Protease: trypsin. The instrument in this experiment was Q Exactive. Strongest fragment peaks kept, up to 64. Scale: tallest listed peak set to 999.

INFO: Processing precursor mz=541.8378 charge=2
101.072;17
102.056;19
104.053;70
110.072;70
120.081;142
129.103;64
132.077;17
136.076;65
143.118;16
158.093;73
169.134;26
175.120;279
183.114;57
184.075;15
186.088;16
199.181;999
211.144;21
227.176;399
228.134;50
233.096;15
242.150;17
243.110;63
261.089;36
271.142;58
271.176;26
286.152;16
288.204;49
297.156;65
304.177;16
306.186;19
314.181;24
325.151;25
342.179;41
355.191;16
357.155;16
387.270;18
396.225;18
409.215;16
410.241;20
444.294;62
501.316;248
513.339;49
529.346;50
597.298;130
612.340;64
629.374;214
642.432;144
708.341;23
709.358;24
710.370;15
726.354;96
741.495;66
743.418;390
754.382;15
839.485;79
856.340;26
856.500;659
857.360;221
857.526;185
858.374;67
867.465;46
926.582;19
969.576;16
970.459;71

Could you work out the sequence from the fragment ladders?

Charge 2+ and m/z 541.8378 put the neutral mass of the precursor at 1081.661 Da.

From the C-terminus, the y series, with water plus one proton (19.018) as its origin:
y1 175.120: +156.102 = R
y2 288.204: +113.084 = L/I
y3 387.270: +99.066 = V
y4 444.294: +57.024 = G
y5 501.316: +57.022 = G
y6 629.374: +128.058 = Q
y7 743.418: +114.044 = N
y8 856.500: +113.082 = L/I
Going from the last y ion to the whole peptide (MH+): 226.17 = a gap consistent with L/I + L/I

These singly charged ions give only part of the sequence: {226.17}LNQGGVLR. Mass does not tell L from I, so L stands for either.

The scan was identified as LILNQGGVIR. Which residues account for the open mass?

Gap 226.17 -> LI (226.168)
Its calculated mass is 1081.661 Da, and the precursor gives 1081.661.

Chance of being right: 99%
Fragment annotation: y1 175.120; y2 288.204; y3 387.270; y4 444.294; y5 501.316; y6 629.374; y7 743.418; y8 856.500; b2 227.176; y1-NH3 158.093; y2-NH3 271.176; a2 199.181; internal-QG 186.088; internal-LN 228.134; internal-NQ 243.110; internal-QGGV 342.179; internal-NQGG 357.155; immonium Q 101.072